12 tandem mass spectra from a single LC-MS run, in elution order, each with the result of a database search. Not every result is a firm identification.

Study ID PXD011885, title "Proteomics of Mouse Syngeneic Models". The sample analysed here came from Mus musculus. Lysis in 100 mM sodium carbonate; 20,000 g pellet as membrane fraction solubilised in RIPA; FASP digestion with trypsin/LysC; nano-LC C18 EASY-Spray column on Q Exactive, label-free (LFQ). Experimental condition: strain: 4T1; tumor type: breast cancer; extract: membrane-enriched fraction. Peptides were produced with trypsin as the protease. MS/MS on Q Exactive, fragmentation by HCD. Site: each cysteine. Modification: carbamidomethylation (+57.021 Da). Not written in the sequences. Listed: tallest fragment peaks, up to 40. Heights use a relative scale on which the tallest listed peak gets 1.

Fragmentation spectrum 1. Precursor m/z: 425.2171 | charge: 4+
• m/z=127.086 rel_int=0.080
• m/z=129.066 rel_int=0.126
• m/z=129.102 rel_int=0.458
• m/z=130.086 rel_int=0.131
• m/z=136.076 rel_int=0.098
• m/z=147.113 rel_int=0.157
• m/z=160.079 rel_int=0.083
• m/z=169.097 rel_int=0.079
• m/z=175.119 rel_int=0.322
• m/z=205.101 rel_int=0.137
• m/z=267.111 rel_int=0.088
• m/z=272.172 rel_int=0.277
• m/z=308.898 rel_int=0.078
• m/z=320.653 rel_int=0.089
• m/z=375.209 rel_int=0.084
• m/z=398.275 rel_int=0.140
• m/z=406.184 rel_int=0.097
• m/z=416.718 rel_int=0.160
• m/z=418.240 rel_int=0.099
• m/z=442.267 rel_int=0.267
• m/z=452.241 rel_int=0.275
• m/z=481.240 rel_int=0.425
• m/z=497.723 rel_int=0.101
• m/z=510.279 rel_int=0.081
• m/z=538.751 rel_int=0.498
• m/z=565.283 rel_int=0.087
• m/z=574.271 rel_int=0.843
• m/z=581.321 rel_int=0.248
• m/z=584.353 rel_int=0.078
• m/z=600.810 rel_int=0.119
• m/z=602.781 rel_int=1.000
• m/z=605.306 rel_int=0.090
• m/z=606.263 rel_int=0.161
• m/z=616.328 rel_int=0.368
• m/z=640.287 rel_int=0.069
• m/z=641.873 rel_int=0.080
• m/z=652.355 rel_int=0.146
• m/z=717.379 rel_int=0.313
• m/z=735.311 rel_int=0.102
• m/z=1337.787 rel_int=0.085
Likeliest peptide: no confident match

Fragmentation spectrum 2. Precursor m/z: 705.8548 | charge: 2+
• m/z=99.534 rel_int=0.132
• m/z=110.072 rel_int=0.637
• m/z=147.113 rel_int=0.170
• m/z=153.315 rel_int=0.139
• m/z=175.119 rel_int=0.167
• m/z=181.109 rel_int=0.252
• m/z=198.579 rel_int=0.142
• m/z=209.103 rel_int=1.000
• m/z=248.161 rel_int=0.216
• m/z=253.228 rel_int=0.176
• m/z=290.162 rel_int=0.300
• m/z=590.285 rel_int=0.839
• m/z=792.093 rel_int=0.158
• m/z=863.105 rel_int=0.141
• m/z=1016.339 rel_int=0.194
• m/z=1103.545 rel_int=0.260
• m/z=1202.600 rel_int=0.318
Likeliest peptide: no confident match

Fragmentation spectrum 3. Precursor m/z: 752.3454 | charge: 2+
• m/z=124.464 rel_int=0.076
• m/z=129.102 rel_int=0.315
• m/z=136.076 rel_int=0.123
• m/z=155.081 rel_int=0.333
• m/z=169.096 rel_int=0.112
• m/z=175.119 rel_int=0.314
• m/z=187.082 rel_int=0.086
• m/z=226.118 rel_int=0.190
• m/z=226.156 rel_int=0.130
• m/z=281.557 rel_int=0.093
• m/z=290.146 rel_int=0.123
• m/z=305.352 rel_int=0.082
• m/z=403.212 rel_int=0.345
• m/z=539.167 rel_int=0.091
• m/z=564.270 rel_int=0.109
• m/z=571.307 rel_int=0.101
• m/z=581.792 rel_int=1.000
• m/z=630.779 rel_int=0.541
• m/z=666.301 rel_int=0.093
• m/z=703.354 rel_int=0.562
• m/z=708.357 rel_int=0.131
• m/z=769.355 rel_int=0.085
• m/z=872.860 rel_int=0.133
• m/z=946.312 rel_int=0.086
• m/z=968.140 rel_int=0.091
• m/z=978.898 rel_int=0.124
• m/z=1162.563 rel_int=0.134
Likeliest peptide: unidentified

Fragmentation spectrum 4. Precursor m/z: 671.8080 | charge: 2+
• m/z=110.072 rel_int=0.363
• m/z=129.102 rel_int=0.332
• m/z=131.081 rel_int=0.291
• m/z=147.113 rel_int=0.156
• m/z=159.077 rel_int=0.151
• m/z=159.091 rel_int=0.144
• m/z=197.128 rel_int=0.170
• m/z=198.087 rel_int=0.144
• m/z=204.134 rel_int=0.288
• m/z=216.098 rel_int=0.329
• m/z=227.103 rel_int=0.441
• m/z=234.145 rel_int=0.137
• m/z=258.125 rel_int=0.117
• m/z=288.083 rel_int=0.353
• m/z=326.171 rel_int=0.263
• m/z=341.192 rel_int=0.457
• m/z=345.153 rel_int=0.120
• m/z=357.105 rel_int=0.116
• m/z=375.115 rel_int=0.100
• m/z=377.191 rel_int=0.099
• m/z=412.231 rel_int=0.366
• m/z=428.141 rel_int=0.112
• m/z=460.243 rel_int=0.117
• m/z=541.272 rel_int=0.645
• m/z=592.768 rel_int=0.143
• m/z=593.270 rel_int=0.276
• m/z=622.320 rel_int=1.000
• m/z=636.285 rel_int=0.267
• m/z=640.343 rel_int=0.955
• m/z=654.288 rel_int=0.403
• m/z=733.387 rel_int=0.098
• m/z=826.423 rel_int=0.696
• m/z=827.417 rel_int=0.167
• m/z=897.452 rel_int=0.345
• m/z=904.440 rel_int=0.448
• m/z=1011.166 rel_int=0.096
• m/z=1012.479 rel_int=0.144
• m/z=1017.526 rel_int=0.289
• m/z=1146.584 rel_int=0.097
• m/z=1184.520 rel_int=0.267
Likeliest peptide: no peptide assigned

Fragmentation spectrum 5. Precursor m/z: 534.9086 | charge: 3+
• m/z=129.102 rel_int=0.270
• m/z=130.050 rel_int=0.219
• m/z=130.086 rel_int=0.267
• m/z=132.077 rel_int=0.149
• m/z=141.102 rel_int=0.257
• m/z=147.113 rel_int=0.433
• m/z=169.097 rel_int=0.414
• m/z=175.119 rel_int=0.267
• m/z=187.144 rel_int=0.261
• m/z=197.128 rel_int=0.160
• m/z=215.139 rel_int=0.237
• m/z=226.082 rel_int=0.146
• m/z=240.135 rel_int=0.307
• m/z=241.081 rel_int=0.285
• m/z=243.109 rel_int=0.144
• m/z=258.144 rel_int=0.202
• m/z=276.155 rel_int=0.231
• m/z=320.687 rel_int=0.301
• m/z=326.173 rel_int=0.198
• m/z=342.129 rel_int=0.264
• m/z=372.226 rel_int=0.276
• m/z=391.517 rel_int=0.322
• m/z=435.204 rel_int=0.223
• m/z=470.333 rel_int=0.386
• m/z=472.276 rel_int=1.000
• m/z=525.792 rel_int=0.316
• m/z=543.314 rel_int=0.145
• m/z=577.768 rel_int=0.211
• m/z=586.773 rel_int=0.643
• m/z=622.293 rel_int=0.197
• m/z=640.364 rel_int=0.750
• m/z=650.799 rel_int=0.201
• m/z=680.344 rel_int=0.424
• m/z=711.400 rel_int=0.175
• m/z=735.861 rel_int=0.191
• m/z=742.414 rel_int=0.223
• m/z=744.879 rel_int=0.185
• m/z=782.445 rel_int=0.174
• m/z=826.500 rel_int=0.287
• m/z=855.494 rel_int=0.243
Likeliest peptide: unidentified

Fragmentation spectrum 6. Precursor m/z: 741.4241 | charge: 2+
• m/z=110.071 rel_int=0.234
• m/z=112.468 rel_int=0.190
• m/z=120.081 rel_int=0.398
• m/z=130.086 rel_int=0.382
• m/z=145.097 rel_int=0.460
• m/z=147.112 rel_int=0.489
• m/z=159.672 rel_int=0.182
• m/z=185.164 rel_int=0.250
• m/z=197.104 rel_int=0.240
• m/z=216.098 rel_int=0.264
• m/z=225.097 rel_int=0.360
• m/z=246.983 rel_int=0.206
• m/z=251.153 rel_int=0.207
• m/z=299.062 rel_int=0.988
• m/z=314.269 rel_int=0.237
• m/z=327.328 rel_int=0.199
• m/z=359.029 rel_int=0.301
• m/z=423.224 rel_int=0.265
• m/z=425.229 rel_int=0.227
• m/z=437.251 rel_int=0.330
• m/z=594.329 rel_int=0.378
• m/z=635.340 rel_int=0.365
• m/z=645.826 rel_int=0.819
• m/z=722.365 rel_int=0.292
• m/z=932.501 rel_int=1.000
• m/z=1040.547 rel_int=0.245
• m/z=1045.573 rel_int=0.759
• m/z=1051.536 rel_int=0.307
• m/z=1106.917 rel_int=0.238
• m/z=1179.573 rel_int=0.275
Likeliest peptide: LVSHLTSQLNELK (prob. 0.80)
Identified fragments:
147.112  y1
932.501  y8
635.340  y11²⁺
437.251  b4
130.086  y1-NH3
425.229  b8-NH3²⁺
185.164  a2
110.071  imm(H)

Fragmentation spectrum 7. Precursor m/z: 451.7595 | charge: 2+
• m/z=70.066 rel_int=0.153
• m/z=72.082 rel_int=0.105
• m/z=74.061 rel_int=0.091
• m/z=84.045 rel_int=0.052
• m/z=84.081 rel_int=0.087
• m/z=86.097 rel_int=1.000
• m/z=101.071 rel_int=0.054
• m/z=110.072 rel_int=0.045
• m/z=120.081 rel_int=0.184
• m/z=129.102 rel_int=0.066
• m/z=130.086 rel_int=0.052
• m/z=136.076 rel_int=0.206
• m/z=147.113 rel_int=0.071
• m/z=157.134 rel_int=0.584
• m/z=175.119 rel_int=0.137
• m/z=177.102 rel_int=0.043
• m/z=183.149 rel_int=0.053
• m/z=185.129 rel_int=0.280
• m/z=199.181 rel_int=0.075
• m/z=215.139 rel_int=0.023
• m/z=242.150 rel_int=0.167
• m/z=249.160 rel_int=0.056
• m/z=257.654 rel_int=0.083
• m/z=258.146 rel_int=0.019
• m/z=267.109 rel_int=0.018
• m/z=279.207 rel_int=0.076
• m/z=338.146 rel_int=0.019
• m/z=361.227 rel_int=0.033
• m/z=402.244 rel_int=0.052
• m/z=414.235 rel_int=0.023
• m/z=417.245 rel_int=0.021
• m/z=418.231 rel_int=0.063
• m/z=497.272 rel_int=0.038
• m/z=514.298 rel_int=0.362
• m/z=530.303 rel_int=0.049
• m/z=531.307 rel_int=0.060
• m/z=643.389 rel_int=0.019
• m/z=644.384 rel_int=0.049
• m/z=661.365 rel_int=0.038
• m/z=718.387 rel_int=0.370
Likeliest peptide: ALGFPLER (prob. 0.80)
Identified fragments:
175.119  y1
417.245  y3
514.298  y4
257.654  y4²⁺
661.365  y5
718.387  y6
185.129  b2
242.150  b3
497.272  y4-NH3
157.134  a2
70.066  imm(P)
84.045  imm(E-H2O)
86.097  imm(L/I)
120.081  imm(F)

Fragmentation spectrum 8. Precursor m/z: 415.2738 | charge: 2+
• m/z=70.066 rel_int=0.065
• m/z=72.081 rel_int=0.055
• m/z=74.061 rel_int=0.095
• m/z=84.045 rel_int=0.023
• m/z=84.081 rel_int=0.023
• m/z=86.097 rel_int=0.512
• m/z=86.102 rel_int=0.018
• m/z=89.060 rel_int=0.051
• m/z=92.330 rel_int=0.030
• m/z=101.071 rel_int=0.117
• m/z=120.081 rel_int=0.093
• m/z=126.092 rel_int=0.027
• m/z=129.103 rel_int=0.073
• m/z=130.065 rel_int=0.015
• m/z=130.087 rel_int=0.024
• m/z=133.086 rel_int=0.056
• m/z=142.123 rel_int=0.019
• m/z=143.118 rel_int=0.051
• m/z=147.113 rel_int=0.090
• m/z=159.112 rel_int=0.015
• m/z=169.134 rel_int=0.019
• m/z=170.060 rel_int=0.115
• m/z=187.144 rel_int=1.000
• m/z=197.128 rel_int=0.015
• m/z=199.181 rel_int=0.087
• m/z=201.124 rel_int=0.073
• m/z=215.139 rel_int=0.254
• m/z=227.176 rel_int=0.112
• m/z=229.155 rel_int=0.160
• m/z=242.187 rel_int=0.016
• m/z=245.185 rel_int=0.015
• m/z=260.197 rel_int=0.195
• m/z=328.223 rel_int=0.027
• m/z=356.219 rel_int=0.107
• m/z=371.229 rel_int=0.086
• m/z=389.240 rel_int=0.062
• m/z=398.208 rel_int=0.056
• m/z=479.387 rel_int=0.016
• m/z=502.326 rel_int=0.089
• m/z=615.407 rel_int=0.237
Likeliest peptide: ILTIEIK (prob. 0.50) or ITIEILK (prob. 0.15) or ITLELLK (prob. 0.15)
Identified fragments for the leading candidate:
147.113  y1
260.197  y2
389.240  y3
502.326  y4
227.176  b2
328.223  b3
129.103  y1-H2O
130.087  y1-NH3
242.187  y2-H2O
371.229  y3-H2O
199.181  a2
356.219  internal IEI
74.061  imm(T)
84.045  imm(E-H2O)
84.081  imm(K-NH3)
86.097  imm(L/I)

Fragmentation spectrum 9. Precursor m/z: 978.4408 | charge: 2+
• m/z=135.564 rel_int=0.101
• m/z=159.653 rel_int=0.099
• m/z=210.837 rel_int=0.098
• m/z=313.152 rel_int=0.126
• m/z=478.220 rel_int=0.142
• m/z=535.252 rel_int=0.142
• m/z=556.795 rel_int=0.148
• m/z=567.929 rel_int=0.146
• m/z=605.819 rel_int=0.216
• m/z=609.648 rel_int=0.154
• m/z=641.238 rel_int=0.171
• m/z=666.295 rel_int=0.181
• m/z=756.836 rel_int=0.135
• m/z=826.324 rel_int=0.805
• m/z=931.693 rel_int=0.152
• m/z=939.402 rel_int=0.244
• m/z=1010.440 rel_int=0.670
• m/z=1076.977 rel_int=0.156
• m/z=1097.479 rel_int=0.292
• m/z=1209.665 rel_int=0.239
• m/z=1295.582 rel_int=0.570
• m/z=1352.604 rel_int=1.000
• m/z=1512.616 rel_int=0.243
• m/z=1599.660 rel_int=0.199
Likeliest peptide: none found

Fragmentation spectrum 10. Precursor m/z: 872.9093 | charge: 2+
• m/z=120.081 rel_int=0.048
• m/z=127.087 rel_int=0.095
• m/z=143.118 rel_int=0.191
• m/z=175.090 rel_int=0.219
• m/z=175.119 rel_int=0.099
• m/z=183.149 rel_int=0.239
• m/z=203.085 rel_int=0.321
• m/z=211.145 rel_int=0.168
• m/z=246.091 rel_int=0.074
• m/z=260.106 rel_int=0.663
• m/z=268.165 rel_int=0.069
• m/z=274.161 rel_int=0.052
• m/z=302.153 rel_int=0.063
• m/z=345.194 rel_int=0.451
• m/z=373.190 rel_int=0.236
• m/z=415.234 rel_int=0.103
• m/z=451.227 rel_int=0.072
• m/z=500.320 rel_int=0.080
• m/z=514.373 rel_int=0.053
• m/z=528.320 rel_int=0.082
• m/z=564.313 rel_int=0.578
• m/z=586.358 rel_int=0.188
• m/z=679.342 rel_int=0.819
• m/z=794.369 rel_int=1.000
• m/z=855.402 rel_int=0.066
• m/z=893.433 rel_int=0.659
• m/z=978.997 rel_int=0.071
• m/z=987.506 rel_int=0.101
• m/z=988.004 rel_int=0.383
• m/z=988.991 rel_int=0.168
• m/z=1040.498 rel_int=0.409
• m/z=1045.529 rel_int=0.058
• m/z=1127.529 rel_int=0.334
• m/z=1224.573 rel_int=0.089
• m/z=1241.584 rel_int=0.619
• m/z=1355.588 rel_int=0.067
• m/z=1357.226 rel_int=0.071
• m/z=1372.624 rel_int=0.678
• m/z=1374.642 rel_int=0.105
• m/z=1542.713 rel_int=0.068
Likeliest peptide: none found

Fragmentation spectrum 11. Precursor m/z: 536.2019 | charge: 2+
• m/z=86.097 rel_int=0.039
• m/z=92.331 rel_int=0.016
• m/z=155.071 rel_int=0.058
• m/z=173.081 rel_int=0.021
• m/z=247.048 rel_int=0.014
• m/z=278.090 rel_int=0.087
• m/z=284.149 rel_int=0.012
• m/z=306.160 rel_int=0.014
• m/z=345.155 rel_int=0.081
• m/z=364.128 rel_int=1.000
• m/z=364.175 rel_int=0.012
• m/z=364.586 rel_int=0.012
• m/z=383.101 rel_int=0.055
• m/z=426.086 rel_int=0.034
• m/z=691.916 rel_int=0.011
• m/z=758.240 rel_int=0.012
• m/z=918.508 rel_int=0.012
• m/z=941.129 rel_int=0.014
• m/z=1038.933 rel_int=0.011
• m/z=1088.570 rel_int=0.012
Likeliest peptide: no peptide assigned

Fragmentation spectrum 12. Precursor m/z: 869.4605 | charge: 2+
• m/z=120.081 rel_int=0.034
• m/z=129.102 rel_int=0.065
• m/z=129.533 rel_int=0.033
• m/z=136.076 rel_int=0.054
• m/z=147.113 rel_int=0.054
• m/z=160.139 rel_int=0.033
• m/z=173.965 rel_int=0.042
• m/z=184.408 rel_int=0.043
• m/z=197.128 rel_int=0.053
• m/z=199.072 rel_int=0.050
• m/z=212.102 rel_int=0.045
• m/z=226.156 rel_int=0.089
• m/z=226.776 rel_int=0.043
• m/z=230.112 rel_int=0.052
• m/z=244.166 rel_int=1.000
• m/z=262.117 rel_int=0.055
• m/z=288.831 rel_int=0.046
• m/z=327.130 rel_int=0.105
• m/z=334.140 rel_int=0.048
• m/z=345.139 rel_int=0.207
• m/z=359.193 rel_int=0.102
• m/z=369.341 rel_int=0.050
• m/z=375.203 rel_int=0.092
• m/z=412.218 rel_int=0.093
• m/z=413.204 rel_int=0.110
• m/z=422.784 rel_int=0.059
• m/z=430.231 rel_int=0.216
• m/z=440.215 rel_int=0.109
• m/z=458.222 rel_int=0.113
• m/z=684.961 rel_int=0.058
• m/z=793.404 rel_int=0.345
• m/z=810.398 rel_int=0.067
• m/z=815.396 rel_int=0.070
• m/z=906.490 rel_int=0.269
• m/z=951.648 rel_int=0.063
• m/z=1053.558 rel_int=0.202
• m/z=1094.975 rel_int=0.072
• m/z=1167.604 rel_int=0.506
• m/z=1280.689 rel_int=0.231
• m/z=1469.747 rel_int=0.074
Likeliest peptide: none found